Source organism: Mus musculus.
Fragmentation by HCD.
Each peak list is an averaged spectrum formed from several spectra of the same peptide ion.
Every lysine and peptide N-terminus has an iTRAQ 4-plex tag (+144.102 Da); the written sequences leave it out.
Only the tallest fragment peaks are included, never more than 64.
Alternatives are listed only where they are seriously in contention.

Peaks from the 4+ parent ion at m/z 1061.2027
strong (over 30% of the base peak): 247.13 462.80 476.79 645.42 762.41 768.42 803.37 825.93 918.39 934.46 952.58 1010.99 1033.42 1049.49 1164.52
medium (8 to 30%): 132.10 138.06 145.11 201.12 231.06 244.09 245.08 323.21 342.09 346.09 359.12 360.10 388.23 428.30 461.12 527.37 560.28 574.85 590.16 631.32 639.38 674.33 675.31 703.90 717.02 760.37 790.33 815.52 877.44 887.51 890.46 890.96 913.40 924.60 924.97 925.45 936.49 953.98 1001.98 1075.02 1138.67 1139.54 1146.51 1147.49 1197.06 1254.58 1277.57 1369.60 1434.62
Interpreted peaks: 132.10 y1, 145.11 intact tag, 231.06 int DD, 244.09 int DQ, 245.08 int ED, 247.13 y2, 323.21 b3^2, 342.09 int EDD-H2O, 346.09 int DDD, 359.12 int DQD, 360.10 int EDD, 388.23 int KD, 461.12 int DDDD, 476.79 b6^2, 560.28 int DGDK, 574.85 b8^2, 631.32 int DKDQ, 639.38 b9^2, 645.42 b3, 703.90 b10^2, 762.41 y5, 768.42 b11^2, 815.52 b5, 825.93 b12^2, 877.44 y6, 890.46 b13^2, 890.96 b13^2 M+1, 924.97 b14-H3PO4^2, 934.46 y7, 952.58 b6, 1010.99 b16-H3PO4^2, 1049.49 y8, 1075.02 b17-H3PO4^2, 1139.54 b18-H3PO4^2, 1146.51 y9-H2O, 1147.49 y9-NH3, 1164.52 y9, 1197.06 b19-H3PO4^2, 1254.58 b20-H3PO4^2, 1369.60 b22-H3PO4^2
Possible identities:
  LKDLGHPVEEEDES[+79.9663]GDQEDDDDEIDDGDKDQDI: 0.99
Elemental formula: C161[13C]9H262N42[15N]3O79P; Share of listed intensity explained: 69%; Source protein: General vesicular transport factor p115 (Uso1, Q9Z1Z0); Position in protein: 927-959; Species: Mus musculus; Order taken from the database: L1-D3, L4-G5, P7-V8, S14-I24, K29-Q31